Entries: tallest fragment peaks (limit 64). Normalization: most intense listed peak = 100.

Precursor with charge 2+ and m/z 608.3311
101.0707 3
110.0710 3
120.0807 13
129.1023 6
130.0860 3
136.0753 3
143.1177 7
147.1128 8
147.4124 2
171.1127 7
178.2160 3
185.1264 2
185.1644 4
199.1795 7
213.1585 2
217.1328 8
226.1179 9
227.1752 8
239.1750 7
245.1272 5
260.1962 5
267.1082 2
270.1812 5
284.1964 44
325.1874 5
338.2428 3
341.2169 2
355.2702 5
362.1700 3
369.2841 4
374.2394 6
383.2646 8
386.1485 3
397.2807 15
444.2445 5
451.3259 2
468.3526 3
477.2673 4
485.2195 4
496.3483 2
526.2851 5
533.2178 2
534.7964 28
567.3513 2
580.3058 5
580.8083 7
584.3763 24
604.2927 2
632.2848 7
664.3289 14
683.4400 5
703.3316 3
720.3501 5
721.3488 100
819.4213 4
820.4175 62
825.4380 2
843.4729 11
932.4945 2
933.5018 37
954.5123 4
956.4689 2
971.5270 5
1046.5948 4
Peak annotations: 147.11 -> y1 | 260.20 -> y2 | 374.24 -> y3 | 584.38 -> y5 | 683.44 -> y6 | 843.47 -> y7 | 971.53 -> y8 | 534.80 -> y9^2+ | 245.13 -> b2 | 533.22 -> b4 | 632.28 -> b5 | 956.47 -> b8 | 129.10 -> y1-18 | 130.09 -> y1-17 | 567.35 -> y5-17 | 954.51 -> y8-17 | 526.29 -> y9-17^2+ | 217.13 -> a2 | 604.29 -> a5 | 325.19 -> PIN internal | 341.22 -> INL internal | 386.15 -> PQC[Carbamidomethyl] internal | 485.22 -> PQC[Carbamidomethyl]V internal | 101.07 -> imm Q | 120.08 -> imm F
First choice: FPQC[Carbamidomethyl]VPINLK - very strong, 99%
Modified residues: carbamidomethylation on C4; Elemental formula: C56H90N14O14S; Calculated monoisotopic mass: 1214.6482 Da; Mass error: -0.4 ppm; Share of listed intensity explained: 29%; Backbone bonds with an ion: 8 of 9; Neutral mass: 1214.648 Da; Stretches of unproven order: P6-I7

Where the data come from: The sample: run type: standard; material: synthetic tryptic peptide pool. Recorded with HCD fragmentation (instrument: Orbitrap Fusion ETD). Source: synthetic peptides.